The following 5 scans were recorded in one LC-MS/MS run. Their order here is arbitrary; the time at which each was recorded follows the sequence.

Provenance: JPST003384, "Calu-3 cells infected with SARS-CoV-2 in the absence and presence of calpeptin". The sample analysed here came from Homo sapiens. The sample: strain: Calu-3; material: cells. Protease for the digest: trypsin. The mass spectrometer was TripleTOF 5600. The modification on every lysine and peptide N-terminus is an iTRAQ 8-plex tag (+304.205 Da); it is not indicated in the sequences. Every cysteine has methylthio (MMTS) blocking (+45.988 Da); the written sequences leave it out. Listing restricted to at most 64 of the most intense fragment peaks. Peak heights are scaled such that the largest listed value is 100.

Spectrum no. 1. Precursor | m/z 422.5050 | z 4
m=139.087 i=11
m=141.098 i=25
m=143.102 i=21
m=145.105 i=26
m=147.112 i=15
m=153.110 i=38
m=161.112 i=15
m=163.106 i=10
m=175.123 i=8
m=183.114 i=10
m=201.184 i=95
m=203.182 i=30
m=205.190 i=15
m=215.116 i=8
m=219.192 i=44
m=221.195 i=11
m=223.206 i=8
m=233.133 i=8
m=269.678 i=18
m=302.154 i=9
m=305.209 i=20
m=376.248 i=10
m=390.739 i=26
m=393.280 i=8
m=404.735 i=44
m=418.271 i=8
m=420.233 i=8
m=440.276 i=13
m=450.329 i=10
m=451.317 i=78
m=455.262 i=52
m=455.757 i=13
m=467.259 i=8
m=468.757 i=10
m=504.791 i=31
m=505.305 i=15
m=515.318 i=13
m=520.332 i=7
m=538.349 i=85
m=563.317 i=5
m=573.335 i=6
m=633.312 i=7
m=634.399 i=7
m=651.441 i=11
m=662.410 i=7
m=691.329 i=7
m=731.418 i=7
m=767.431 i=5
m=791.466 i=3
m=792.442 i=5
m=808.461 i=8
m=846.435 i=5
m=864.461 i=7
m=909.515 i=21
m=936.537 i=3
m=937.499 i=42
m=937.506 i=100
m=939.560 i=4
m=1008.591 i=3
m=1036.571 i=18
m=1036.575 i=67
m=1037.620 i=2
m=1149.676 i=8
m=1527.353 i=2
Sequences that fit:
1. ARFEEVLSK (very high, 99%)
Fragment assignments:
269.678 y2++
376.248 b1+
404.735 b4++
440.276 y5++
451.317 y1+
504.791 y6++
515.318 b2-NH3+
520.332 y2-H2O+
538.349 y2+
634.399 y3-NH3+
651.441 y3+
808.461 b4+
909.515 a5+
937.506 b5+
1008.591 y6+
1036.575 b6+
1149.676 b7+
Eluted at 38.9 min

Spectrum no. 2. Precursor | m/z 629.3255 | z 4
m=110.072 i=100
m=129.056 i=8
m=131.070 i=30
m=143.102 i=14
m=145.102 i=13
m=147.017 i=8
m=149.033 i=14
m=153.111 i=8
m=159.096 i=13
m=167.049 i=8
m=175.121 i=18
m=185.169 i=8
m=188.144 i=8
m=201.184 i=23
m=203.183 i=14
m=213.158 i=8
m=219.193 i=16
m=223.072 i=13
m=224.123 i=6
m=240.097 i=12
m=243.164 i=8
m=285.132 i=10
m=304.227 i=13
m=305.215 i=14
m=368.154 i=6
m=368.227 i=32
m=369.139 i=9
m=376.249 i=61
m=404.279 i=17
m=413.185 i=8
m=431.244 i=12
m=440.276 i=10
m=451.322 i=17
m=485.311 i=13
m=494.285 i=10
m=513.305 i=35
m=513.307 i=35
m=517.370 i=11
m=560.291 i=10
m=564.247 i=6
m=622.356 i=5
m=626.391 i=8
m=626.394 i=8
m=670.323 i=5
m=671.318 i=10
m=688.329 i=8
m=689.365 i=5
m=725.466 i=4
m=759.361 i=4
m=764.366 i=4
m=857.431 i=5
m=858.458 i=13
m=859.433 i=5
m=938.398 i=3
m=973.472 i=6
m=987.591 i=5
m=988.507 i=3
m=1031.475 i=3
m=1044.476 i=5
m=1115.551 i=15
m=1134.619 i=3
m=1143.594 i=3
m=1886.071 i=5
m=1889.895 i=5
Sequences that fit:
1. AHIVFDFHQAADGIQEQQR (very high, 99%)
Fragment assignments:
110.072 imm. H
175.121 y1+
213.158 internal IV
305.215 tag ion
376.249 b1+
431.244 y3+
485.311 a2+
494.285 b6++
513.307 b2+
626.394 b3+
670.323 y5-H2O+
671.318 y5-NH3+
688.329 y5+
725.466 b4+
764.366 y13++
857.431 b13++
858.458 y7+
973.472 y8+
1115.551 y10+
1134.619 b7+
Eluted at 44.2 min

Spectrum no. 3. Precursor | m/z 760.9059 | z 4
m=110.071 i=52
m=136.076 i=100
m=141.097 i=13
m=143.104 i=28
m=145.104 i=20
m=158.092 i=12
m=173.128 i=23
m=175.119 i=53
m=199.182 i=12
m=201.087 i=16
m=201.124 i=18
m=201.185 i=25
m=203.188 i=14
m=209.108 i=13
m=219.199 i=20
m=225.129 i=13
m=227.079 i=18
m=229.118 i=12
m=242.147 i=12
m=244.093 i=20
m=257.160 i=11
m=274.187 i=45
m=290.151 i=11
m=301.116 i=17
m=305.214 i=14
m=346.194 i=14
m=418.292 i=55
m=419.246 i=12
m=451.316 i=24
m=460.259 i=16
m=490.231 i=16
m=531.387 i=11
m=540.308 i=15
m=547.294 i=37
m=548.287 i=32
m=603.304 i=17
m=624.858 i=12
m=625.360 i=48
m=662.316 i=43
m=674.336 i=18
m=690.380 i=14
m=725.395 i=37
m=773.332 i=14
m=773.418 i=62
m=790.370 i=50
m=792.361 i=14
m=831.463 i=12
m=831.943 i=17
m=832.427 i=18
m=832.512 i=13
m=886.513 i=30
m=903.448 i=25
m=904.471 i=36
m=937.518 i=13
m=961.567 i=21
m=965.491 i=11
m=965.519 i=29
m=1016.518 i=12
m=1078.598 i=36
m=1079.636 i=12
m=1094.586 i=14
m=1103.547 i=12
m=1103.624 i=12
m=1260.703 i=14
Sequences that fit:
1. RNDFQLIGIQDGYLSLLQDSGEVR (very high, 99%)
Fragment assignments:
136.076 imm. Y
158.092 y1-NH3+
175.119 y1+
257.160 y2-NH3+
274.187 y2+
301.116 internal QDG
305.214 tag ion
460.259 y4+
547.294 y5+
624.858 b8++
662.316 y6+
690.380 b3+
773.332 y7-NH3+
790.370 y7+
831.463 b12++
903.448 y8+
904.471 b13-NH3++
937.518 a5+
965.519 b5+
1016.518 y9+
1078.598 b6+
Eluted at 59.8 min

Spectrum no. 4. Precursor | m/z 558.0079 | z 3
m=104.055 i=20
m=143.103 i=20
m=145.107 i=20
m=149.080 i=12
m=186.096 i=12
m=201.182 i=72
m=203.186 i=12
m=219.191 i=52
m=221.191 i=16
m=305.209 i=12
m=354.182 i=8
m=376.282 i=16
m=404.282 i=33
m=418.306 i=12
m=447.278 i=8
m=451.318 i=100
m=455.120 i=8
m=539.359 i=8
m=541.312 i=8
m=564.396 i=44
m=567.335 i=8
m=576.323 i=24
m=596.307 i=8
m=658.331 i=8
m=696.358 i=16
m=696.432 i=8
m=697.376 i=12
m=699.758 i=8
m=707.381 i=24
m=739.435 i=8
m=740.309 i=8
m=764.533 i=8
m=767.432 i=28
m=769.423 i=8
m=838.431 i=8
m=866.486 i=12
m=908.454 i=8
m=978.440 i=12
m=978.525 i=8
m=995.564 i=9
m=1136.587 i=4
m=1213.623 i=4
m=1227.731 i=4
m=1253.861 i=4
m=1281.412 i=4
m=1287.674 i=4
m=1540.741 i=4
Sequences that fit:
1. VYEAVELLK (very high, 98%)
Fragment assignments:
305.209 tag ion
376.282 a1+
404.282 b1+
451.318 y1+
539.359 a2+
564.396 y2+
567.335 b2+
767.432 b4+
866.486 b5+
Eluted at 56.8 min

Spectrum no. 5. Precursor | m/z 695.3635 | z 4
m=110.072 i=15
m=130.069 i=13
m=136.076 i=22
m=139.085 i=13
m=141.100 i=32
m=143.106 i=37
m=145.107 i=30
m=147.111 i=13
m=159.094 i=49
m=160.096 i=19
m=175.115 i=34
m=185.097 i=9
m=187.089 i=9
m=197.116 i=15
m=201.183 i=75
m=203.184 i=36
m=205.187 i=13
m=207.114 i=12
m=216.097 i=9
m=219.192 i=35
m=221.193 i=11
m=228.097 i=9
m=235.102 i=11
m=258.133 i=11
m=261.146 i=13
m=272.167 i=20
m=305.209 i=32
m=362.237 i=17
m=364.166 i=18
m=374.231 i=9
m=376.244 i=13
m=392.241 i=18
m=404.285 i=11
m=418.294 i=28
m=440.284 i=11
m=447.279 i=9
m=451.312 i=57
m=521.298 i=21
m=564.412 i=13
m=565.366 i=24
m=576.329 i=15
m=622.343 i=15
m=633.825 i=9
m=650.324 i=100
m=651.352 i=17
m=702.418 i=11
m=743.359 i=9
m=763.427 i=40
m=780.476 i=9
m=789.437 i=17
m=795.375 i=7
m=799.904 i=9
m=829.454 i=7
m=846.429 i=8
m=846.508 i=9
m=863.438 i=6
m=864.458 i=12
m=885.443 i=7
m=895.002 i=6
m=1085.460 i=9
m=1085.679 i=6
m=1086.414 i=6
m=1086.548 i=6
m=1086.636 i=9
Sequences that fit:
1. SEEITTGSAWFSFLESHNK (very high, 99%)
Fragment assignments:
110.072 imm. H
159.094 imm. W
216.097 internal GSA
305.209 tag ion
392.241 b1+
451.312 y1+
565.366 y2+
622.343 a3+
650.324 b3+
702.418 y3+
763.427 b4+
789.437 y4+
799.904 y10++
846.429 b5-H2O+
864.458 b5+
Eluted at 56.3 min